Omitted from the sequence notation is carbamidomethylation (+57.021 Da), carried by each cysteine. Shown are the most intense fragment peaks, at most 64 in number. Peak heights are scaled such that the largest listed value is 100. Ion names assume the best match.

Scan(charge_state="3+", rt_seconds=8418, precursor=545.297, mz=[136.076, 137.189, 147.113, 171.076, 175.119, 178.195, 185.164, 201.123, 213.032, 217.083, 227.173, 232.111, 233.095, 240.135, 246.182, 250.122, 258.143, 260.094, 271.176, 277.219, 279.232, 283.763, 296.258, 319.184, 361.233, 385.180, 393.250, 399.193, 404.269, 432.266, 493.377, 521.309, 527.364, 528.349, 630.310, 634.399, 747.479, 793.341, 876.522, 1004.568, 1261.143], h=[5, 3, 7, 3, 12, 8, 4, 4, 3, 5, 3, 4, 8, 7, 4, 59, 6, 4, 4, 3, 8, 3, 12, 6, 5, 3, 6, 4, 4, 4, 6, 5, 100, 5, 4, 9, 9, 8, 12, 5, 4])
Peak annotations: {"y1 +K": 147.11, "y2 +V": 246.18, "y3 +F": 393.25, "y4 +Q": 521.31, "y5 +L": 634.40, "y6 +L": 747.48, "y7 +E": 876.52, "b2 +TD": 217.08, "b6": 630.31, "b4-H2O": 399.19}
Peptide call: TDLSNVQELLQFVK (confident)
Mods: none
Formula: C73H120N18O24
Monoisotopic mass: 1632.8723 Da
Bonds covered: 9 of 13
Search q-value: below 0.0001
Protein match: Protein O-glucosyltransferase 1 (POGLUT1, Q8NBL1)
Position in protein: 316-329
Species: Homo sapiens
Residues the ladder does not order: T1-D2, L3-V6

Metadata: The sample was obtained from Homo sapiens. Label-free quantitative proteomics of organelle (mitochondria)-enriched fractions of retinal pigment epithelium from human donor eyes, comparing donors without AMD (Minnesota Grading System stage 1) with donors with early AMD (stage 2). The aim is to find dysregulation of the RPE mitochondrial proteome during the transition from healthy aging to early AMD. Sample conditions: material: retinal pigment epithelium, organelle-enriched fraction; clinical group: early AMD (Minnesota Grading System stage 2). Cleavage enzyme: trypsin. Run on Orbitrap Fusion Lumos.